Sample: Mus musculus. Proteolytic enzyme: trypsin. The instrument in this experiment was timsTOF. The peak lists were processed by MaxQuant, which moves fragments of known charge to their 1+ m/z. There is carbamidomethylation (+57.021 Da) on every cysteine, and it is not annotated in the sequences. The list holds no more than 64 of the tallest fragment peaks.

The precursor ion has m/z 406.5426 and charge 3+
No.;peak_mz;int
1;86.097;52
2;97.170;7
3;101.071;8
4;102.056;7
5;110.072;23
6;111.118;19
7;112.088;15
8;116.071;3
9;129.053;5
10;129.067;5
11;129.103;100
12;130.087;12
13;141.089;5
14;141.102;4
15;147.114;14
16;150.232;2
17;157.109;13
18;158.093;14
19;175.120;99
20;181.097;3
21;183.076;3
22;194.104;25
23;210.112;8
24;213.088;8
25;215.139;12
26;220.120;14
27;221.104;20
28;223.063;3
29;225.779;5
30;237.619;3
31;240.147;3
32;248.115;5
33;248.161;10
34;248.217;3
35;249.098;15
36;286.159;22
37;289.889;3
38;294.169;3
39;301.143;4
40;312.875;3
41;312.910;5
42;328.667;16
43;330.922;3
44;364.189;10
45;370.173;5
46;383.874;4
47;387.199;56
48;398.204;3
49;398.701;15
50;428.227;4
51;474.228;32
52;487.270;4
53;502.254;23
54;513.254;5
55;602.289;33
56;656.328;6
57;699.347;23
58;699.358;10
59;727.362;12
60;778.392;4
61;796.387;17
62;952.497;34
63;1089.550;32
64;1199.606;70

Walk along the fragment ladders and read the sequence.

The precursor appears at m/z 406.5426 with charge 3+; its neutral mass is 1216.606 Da.

y fragments, read from the C-terminus, starting with one water and one proton (19.018):
y1 175.120: +156.102 = R
y3 387.199: +212.079 = a gap that may be D + P (this step gives no order)
y4 474.228: +87.029 = S
y(n) 602.289: +128.061 = a gap that may be Q, or A + G (this step gives no order)
y(n) 699.347: +97.058 = P
y(n) 796.387: +97.040 = P
y(n) 952.497: +156.110 = R
y(n) 1089.550: +137.053 = H
Going from the last y ion to the whole peptide (MH+): 128.06 = Q

Sequence with mass gaps: QHRPP[128.061]S[212.079]R.

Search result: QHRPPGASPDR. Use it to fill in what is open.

128.061 Da is GA, whose residues add up to 128.059.
212.079 Da is PD, whose residues add up to 212.080.
Total: 1216.606 Da calculated, 1216.606 Da from the precursor.

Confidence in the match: very strong, 99%
Annotated peaks:
175.120 y1+
387.199 y3+
194.104 y3++
474.228 y4+
237.619 y4++
602.289 y6+
699.347 y7+
796.387 y8+
398.701 y8++
952.497 y9+
1089.550 y10+
157.109 y1-H2O+
158.093 y1-NH3+
370.173 y3-NH3+
778.392 y8-H2O+
248.115 b2-H2O+
249.098 b2-NH3+
502.254 b4-NH3+
656.328 b6-NH3+
328.667 b6-NH3++
727.362 b7-NH3+
364.189 b7-NH3++
513.254 b10-H2O++
101.071 a1+
129.067 int(GA)
213.088 int(PD)
294.169 int(HR)
110.072 imm H
112.088 imm R-NH3